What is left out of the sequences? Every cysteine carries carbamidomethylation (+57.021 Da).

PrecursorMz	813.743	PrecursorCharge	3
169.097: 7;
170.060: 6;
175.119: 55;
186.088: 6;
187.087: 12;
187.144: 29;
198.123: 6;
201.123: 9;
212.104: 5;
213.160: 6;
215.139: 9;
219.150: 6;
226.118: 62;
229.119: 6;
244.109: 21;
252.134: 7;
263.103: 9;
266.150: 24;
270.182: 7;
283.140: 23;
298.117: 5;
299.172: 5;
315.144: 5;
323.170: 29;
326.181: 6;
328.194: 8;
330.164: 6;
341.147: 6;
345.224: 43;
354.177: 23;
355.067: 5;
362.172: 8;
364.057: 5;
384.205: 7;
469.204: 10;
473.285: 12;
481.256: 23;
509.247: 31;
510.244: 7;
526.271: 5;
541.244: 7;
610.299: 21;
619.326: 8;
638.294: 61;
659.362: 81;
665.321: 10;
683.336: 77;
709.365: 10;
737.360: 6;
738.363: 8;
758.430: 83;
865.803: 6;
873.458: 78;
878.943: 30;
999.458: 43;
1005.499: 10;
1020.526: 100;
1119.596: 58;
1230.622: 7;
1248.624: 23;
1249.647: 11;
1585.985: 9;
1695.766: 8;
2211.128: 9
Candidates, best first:
#1 TLDPQGAPPAGWEVFDVWQGLR (prob. 0.99)
Calculated monoisotopic mass: 2438.2019 Da
Share of listed intensity explained: 79%
Protein: Growth/differentiation factor 6 (GDF6, Q6KF10)
Position in protein: 201-222
Taxon: Homo sapiens
Observed mass: 2438.207 Da
Stretches of unproven order: T1-L2, P4-A7, P8-G11, W12-E13, G20-L21
What each peak is: 1020.526 (y(8)); 758.430 (y(6)); 659.362 (y(5)); 873.458 (y(7)); 683.336 (b(7)); 226.118 (internal PQ); 638.294 (internal PPAGWE); 1119.596 (y(9)); 175.119 (y(1)); 345.224 (y(3)); 509.247 (internal PPAGW); 878.943 (y(15)++); 323.170 (internal GAPP); 187.144 (a(2)); 266.150 (internal APP); 283.140 (internal PQG); 354.177 (internal PQGA); 244.109 (internal GW); 473.285 (y(4)); 1005.499 (b(11)); 665.321 (b(7)-H2O); 263.103 (internal FD); 215.139 (b(2)); 201.123 (internal LD-CO); 328.194 (y(3)-NH3); 362.172 (internal VFD); 169.097 (internal AP); 1230.622 (y(10)-H2O); 541.244 (internal PAGWE); 229.119 (internal LD); 198.123 (internal PQ-CO); 330.164 (b(3)); 186.088 (internal QG); 341.147 (internal DPQ); 315.144 (internal WQ); 299.172 (internal QGL)

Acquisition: The sample originates from Homo sapiens. Extracellular vesicles isolated from the culture of Merkel cell carcinoma cell lines; proteins digested and analysed by LC-MS/MS on a Q Exactive. Experimental condition: health: Merkel cell carcinoma; material: extracellular vesicles (exosomes) from cell culture; strain: MCC13. The digest was prepared with trypsin. The data were collected using HCD fragmentation.